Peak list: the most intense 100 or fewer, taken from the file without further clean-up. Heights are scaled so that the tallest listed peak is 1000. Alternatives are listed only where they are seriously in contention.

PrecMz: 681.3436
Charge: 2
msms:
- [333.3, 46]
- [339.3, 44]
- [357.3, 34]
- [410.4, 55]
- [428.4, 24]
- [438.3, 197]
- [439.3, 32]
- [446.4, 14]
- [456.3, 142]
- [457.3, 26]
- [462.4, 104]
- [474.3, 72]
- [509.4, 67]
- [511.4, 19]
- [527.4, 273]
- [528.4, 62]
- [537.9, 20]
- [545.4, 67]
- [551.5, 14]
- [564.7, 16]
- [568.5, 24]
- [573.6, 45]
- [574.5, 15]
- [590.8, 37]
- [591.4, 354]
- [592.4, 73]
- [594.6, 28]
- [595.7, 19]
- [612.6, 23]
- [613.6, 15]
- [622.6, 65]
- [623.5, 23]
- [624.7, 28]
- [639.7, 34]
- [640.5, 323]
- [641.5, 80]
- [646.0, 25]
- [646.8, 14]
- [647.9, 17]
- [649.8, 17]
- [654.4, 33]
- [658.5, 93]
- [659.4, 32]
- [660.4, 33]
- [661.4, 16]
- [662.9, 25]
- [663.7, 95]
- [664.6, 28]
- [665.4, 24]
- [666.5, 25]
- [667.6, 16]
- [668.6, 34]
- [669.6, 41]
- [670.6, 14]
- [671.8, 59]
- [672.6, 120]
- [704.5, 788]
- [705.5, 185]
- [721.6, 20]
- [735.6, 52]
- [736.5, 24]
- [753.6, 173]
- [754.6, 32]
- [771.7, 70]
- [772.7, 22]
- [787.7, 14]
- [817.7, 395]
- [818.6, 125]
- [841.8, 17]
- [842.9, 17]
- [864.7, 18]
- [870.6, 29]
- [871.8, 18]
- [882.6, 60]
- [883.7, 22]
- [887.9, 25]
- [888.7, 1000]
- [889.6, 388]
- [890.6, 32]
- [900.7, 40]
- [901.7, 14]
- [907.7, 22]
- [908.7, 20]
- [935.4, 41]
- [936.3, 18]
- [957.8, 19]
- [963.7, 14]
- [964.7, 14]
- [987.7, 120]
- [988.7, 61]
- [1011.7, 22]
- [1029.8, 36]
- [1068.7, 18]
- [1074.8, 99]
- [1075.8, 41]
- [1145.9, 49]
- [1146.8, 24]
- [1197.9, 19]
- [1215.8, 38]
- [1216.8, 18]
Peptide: ESASVAILEEGEK, near certain
Elemental formula: C57H96N14O24 | Calculated mass: 1360.6722 Da | Cleavages seen: 8 of 12 | Neutral mass: 1360.673 Da | Residues whose order the peaks leave open: E1-A3, G11-K13
Identified fragments: 333.3 [y3+], 357.3 [b4-H2O+], 456.3 [b5-H2O+], 457.3 [b5-H2O+ isotope], 462.4 [y4+], 474.3 [b5+], 527.4 [b6-H2O+], 528.4 [b6-H2O+ isotope], 545.4 [b6+], 591.4 [y5+], 592.4 [y5+ isotope], 640.5 [b7-H2O+], 641.5 [b7-H2O+ isotope], 658.5 [b7+], 659.4 [b7+ isotope], 672.6 [precursor-H2O++], 704.5 [y6+], 705.5 [y6+ isotope], 753.6 [b8-H2O+], 754.6 [b8-H2O+ isotope], 771.7 [b8+], 772.7 [b8+ isotope], 817.7 [y7+], 818.6 [y7+ isotope], 870.6 [y8-H2O+], 871.8 [y8-H2O+ isotope], 882.6 [b9-H2O+], 883.7 [b9-H2O+ isotope], 888.7 [y8+], 889.6 [y8+ isotope], 900.7 [b9+], 901.7 [b9+ isotope], 987.7 [y9+], 988.7 [y9+ isotope], 1011.7 [b10-H2O+], 1029.8 [b10+], 1074.8 [y10+], 1075.8 [y10+ isotope]

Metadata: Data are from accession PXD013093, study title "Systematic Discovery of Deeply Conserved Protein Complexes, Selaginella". The sample comes from Selaginella moellendorffii. The sample: run type: fraction series; material: green tissue; extract: native protein extract, size exclusion chromatography; fraction: SEC fraction 04. Proteolytic enzyme: trypsin. The instrument used was Orbitrap Fusion Lumos. Fragment masses are of low resolution, good to about 0.5 m/z.